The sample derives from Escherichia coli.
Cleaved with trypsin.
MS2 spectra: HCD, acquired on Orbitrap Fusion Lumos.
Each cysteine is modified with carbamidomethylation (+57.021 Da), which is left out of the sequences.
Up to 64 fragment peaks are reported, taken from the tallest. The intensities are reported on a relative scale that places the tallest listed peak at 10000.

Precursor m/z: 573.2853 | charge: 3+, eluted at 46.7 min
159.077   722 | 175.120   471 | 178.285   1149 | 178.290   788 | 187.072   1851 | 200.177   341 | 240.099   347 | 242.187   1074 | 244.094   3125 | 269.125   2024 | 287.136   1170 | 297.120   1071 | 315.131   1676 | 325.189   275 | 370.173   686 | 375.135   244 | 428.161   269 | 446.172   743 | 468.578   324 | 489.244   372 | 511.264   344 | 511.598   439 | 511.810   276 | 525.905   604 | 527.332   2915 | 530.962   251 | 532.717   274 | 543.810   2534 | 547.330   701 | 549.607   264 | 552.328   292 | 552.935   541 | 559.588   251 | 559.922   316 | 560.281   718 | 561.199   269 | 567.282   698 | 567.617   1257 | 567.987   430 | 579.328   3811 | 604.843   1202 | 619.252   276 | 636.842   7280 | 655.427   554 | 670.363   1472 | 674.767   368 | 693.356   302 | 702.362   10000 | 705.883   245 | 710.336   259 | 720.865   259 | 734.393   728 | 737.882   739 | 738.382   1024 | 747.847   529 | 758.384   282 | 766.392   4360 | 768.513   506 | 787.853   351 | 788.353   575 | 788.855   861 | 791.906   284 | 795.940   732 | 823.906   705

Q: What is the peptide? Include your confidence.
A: ADGAMDAGNM[+15.9949]LKPALAR
Estimated probability: 0.99

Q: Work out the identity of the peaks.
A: y1 at 175.120; y5 at 527.332; y6 at 655.427; y7 at 768.513; y10++ at 543.810; y11++ at 579.328; y12++ at 636.842; y13++ at 702.362; y14++ at 737.882; y15++ at 766.392; y15+++ at 511.264; y16++ at 823.906; y16+++ at 549.607; b2 at 187.072; b3 at 244.094; b4 at 315.131; b5 at 446.172; b6 at 561.199; y10-CH4SO++ at 511.810; y11-CH4SO++ at 547.330; y12-CH4SO++ at 604.843; y13-CH4SO++ at 670.363; y13-H2O++ at 693.356; y14-CH4SO++ at 705.883; y15-CH4SO++ at 734.393; y16-CH4SO++ at 791.906; b4-H2O at 297.120; b5-H2O at 428.161; a2 at 159.077; a4 at 287.136; precursor-H2O+++ at 567.282; LK internal at 242.187; DGAM internal at 375.135; y15+++ isotope at 511.598; precursor-H2O+++ isotope at 567.617; y14++ isotope at 738.382